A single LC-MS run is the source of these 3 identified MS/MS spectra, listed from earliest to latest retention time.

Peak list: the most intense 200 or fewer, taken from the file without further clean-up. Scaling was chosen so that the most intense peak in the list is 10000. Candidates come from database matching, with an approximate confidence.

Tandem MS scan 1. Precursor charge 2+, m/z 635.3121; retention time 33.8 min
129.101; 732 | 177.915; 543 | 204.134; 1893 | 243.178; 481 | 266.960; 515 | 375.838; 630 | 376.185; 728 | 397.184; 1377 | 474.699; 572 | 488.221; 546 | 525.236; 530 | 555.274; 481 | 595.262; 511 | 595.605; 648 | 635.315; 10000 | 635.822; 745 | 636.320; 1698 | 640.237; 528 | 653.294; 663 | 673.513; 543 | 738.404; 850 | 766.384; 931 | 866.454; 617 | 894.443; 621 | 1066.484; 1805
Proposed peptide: (fo)-RPDQQLQGDGK
Probability: 85%
Runners-up: something unlisted (prob. 15%)
Peak identities:
y1-18: 129.101
y2: 204.134
y4: 376.185
b3: 397.184
b4: 525.236
prec^2: 635.315
prec^2 M+1: 635.822
b5: 653.294
b6: 766.384
b7: 894.443
b9: 1066.484

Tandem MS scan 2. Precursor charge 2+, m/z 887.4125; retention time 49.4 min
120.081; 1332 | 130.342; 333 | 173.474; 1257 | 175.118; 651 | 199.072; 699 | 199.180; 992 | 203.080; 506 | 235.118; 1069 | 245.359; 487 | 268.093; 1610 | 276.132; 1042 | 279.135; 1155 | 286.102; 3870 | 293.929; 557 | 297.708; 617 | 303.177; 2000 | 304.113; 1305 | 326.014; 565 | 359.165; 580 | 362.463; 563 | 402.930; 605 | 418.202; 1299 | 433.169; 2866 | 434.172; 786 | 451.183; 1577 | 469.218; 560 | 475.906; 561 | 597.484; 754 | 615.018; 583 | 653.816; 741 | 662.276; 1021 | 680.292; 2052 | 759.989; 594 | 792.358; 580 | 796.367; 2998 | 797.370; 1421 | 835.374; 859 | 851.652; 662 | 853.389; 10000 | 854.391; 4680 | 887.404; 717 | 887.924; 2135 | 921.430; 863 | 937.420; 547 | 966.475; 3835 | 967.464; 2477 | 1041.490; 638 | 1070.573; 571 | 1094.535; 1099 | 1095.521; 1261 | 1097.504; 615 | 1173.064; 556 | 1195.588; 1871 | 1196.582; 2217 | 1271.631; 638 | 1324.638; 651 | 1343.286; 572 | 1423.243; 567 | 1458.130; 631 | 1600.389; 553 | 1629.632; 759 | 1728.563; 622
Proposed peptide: (fo)-STSFQTQLGPSGHDAGR
Probability: 85%
Runners-up: something unlisted (prob. 15%)
Peak identities:
F immonium: 120.081
y1: 175.118
b2-18: 199.072
internal FQ: 276.132
b3-18: 286.102
y3: 303.177
b3: 304.113
y4: 418.202
b4-18: 433.169
b4-18 M+1: 434.172
b4: 451.183
y13-17^2: 653.816
b6-18: 662.276
b6: 680.292
y8: 796.367
y8 M+1: 797.370
y9-18: 835.374
y9: 853.389
y9 M+1: 854.391
prec^2: 887.404
b8: 921.430
y10: 966.475
y11: 1094.535
y12: 1195.588
y12 M+1: 1196.582

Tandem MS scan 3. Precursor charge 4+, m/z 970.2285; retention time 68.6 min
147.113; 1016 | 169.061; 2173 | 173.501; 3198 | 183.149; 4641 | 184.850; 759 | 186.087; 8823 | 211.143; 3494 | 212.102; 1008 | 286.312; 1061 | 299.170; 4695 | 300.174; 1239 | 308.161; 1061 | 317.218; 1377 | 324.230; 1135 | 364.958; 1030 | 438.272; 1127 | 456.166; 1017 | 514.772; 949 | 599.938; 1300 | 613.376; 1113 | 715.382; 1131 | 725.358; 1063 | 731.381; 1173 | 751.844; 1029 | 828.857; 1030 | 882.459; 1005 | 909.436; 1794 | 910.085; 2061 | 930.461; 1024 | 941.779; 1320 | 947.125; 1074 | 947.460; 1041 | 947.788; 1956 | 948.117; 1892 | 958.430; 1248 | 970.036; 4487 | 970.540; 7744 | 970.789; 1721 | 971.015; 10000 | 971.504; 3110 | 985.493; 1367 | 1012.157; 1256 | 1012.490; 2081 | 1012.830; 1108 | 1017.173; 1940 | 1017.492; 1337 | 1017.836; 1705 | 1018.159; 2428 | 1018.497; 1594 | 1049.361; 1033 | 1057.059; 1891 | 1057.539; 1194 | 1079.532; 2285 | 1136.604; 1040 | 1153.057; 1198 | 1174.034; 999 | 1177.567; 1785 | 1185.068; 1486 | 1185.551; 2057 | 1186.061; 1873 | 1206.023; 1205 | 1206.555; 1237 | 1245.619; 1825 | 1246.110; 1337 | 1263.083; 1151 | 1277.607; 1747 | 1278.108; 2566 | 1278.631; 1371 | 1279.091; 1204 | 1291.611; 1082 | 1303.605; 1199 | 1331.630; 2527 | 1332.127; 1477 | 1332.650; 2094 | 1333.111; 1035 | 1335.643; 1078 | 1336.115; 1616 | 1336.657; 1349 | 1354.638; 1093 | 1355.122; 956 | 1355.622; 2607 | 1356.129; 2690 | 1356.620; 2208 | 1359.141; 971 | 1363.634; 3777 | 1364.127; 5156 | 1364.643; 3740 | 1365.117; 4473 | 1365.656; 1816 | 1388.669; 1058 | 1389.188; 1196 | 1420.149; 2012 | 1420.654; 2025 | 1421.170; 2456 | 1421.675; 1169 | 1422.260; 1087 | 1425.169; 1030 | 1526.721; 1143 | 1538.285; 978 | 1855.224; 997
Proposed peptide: GQILTMANPIIGN(deam)GGAPDTTARDELGLNKYM(ox)ESDGIK
Probability: 85%
Runners-up: something unlisted (prob. 15%)
Peak identities:
y1: 147.113
b2-17: 169.061
b2: 186.087
b3: 299.170
b3 M+1: 300.174
y3: 317.218
internal PII: 324.230
internal NPII: 438.272
b7: 715.382
y26^3: 909.436
y27^3: 947.125
y27^3 M+1: 947.460
y27^3 M+2: 947.788
y27^3 M+3: 948.117
y8: 958.430
y29^3: 1017.173
y21^2: 1185.068
b25-18^2: 1245.619
b25-18^2 M+1: 1246.110
y24^2: 1277.607
y24^2 M+1: 1278.108
y26-64^2: 1331.630
y26-64^2 M+1: 1332.127
y26-18^2: 1354.638
y26-17^2: 1355.122
y26-17^2 M+1: 1355.622
y26-17^2 M+2: 1356.129
y26-17^2 M+3: 1356.620
y26^2: 1363.634
y26^2 M+1: 1364.127

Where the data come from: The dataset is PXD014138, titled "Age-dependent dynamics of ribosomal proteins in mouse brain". The sample analysed here came from Mus musculus. Sample details: strain: CD-1 IGS. Proteolysis was carried out with trypsin. Recorded on Orbitrap Fusion.